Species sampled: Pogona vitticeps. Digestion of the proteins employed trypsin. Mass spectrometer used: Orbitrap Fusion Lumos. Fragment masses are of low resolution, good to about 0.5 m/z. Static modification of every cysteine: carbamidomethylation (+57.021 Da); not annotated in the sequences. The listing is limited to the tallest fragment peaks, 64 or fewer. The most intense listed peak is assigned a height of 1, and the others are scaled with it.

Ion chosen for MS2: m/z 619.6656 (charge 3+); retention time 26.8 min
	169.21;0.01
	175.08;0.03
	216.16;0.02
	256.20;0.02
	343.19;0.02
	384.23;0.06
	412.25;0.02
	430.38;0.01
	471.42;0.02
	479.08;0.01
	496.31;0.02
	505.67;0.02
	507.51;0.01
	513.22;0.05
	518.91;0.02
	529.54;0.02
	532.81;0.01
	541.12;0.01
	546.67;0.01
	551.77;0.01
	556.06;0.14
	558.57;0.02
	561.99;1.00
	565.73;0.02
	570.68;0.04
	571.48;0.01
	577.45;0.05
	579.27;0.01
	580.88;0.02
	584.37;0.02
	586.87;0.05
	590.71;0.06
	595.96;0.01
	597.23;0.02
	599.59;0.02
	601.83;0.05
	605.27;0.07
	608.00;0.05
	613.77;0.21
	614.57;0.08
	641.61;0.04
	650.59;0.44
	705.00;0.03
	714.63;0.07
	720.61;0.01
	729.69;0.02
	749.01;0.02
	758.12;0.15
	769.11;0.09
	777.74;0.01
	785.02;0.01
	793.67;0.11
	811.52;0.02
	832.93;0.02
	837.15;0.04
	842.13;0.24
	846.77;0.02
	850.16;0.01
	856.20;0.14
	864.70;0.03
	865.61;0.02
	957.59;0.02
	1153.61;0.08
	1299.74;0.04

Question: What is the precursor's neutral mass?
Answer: The neutral mass is 1855.975 Da, from (m/z − 1.00728) × 3.

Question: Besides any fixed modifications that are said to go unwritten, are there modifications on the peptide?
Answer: The answer is no.

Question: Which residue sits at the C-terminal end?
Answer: That is lysine (K).

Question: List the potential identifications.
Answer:
- SSPASKPGSTPSRPSSAKK (prob. 99%)

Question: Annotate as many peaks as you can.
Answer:
y17 3+	561.99
y13 2+	650.59
y17 2+	842.13
precursor-H2O 3+	613.77
y15 2+	758.12
y17-H2O 3+ or y17-NH3 3+	556.06
b18 2+	856.20
y16 2+	793.67
y14 2+	714.63
y18 3+	590.71
y12 2+	601.83
y13	1299.74
b2	175.08
y17-H2O 2+	832.93
y9	957.59

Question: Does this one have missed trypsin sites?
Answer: Number missed: 1, directly after K18.

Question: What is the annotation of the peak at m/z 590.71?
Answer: You are looking at y18 3+ at m/z 590.71, which corresponds to the last 18 residues (SPASKPGSTPSRPSSAKK), charge 3+.